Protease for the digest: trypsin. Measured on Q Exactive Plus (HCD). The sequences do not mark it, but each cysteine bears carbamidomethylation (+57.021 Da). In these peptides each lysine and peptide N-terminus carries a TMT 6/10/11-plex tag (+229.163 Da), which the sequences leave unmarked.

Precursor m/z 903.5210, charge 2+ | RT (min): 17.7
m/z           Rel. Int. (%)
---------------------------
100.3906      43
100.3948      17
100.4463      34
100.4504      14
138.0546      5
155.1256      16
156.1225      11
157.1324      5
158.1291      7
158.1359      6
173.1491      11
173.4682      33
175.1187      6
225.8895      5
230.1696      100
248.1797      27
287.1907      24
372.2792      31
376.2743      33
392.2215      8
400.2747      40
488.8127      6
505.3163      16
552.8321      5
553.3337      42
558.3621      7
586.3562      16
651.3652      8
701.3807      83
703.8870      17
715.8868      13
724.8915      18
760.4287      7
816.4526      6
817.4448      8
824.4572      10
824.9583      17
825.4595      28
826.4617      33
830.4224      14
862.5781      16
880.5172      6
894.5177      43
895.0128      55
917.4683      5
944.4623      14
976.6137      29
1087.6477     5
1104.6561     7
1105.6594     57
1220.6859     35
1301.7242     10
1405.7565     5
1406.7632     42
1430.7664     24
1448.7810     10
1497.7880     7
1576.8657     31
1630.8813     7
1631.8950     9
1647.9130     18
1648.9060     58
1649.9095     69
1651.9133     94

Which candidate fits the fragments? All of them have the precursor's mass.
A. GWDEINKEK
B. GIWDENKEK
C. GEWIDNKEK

B, sequence GIWDENKEK.

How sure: 0.99
Interpreted peaks: 230.17 tag ion; 287.19 b1; 372.28 a2; 376.27 y1; 400.27 b2; 488.81 y4^2; 505.32 y2; 553.33 y5^2; 558.36 a3; 586.36 b3; 651.37 b7^2; 701.38 b4; 703.89 y7^2; 715.89 b8^2; 760.43 y8^2; 830.42 b5; 862.58 y3; 894.52 prec-18^2; 895.01 prec-17^2; 944.46 b6; 976.61 y4; 1087.65 y5-18; 1105.66 y5; 1220.69 y6; 1301.72 b7; 1406.76 y7; 1430.77 b8